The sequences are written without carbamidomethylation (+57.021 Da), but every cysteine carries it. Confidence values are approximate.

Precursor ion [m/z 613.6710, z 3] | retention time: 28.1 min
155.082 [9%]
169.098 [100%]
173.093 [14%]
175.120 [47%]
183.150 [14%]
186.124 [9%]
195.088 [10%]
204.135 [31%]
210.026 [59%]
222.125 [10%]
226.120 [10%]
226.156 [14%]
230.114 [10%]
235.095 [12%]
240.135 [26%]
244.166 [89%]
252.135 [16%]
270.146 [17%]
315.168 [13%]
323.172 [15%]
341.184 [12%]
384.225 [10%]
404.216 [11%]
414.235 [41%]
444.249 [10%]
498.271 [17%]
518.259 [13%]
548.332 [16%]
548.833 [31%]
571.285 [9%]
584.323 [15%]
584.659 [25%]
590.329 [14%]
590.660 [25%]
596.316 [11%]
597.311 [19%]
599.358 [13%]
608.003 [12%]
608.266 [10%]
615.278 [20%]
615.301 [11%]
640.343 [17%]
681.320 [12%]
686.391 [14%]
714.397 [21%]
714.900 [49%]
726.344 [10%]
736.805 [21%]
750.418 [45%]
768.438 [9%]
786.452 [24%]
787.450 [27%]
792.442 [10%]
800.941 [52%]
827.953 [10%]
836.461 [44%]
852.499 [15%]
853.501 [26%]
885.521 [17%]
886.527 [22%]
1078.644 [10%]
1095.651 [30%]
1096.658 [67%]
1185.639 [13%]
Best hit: APATAGSSTPIVKPKEER (confidence 0.99)
Modified residues: none; Chemical formula: C79H135N23O27; Monoisotopic mass: 1837.9898 Da; Intensity explained: 28%; Backbone bonds with an ion: 8 of 17; Order taken from the database: A1-P2, G6-T9, P10-I11, K13-E17
Identified fragments:
ion	m/z
y1	175.12
y6	786.45
y7	885.52
y9	1095.65
y9^2	548.33
y13^2	714.40
b2	169.10
b3	240.14
b4	341.18
y5-H2O	640.34
b3-H2O	222.13
b4-H2O	323.17
b9-H2O	726.34
parent-NH3^3	608.00
internal TAG	230.11
internal PAT-H2O	252.14
internal PAT	270.15

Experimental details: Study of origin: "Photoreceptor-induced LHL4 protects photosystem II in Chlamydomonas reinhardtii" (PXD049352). Sample: Chlamydomonas reinhardtii. The proteins were cleaved with trypsin. The spectra were recorded on Orbitrap Exploris 480.